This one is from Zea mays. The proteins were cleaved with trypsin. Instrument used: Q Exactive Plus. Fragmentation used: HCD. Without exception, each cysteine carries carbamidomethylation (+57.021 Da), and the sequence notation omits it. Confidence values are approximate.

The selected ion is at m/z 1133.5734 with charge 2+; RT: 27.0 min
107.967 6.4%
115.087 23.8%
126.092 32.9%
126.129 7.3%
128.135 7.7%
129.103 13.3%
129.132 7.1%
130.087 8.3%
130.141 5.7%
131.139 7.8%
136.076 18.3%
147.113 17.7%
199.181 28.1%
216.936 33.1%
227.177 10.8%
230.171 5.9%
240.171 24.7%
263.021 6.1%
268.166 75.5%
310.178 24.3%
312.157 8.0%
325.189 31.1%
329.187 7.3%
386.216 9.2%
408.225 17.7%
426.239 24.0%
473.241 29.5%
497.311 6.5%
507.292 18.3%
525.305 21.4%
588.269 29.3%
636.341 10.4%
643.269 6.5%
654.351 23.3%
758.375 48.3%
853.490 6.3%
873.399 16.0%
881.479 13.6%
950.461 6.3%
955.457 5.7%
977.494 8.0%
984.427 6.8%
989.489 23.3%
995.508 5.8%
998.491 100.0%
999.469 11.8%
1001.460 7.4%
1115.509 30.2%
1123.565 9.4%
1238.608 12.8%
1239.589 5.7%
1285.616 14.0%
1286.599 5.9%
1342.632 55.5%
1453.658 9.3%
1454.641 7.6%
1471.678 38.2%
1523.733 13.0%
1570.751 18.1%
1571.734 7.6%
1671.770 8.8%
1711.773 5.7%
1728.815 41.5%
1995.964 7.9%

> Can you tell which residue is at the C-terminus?
Residue: lysine (K).

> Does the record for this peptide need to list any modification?
Yes, it is modified: malonylation on K4.

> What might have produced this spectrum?
ILPK[Malonyl]GTVEGGINQDGIDYYK
Match probability: 99%

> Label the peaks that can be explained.
1342.632 [y12+], 758.375 [y6+], 1728.815 [y16+], 1471.678 [y13+], 1115.509 [y9+], 473.241 [y3+], 588.269 [y4+], 199.181 [a2+], 310.178 [y2+], 136.076 [imm Y], 1570.751 [y14+], 147.113 [y1+], 873.399 [y7+], 1285.616 [y11+], 129.103 [y1-H2O+], 227.177 [b2+], 1453.658 [y13-H2O+], 130.087 [y1-NH3+], 312.157 [internal-PK[Malonyl]], 1454.641 [y13-NH3+], 1571.734 [y14+ 13C], 1001.460 [y8+], 984.427 [y8-NH3+], 1286.599 [y11+ 13C]

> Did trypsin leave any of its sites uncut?
Zero.

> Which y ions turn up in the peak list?
y1, y2, y3, y4, y6, y7, y8, y9, y11, y12, y13, y14 and y16.

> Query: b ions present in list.
b2.

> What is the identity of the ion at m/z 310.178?
The signal at m/z 310.178 is annotated y2+: the last 2 residues (YK), charge 1+.